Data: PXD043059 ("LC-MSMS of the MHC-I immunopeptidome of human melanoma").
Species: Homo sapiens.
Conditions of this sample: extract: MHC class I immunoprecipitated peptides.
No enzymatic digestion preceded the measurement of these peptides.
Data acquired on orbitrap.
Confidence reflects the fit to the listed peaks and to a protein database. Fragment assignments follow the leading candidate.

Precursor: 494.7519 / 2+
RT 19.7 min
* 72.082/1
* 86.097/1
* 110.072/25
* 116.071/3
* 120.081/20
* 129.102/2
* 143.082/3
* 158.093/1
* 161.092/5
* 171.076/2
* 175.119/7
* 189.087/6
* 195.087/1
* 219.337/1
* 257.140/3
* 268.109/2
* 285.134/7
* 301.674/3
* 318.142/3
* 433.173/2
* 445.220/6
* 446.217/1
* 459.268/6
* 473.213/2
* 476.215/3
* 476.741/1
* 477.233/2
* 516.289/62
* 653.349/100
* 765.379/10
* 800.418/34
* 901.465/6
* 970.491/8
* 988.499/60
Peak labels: {"y1 +R": 175.119, "y4 +GQV": 459.268, "y5 +G": 516.289, "y6 +H": 653.349, "y7 +F": 800.418, "y8 +T": 901.465, "b2 +ST": 189.087, "b4 +FH": 473.213, "y1-NH3": 158.093, "b2-H2O": 171.076, "b3-H2O": 318.142, "a2": 161.092, "a4": 445.220, "p": 988.499, "internal HG": 195.087, "internal FH-CO": 257.140, "internal FH": 285.134, "imm. V": 72.082, "imm. H": 110.072, "imm. F": 120.081}
Match: STFHGGQVR (confidence 99%)
Modified residues: none
Molecular formula: C42H65N15O13
Error: +0.6 ppm
Matched intensity: 89%
Bonds covered: 6 of 8
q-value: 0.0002
Source protein: MAP/microtubule affinity-regulating kinase 4 (MARK4, Q96L34)
Protein's organism: Homo sapiens
Precursor neutral mass: 987.489 Da
Residues the ladder does not order: G6-V8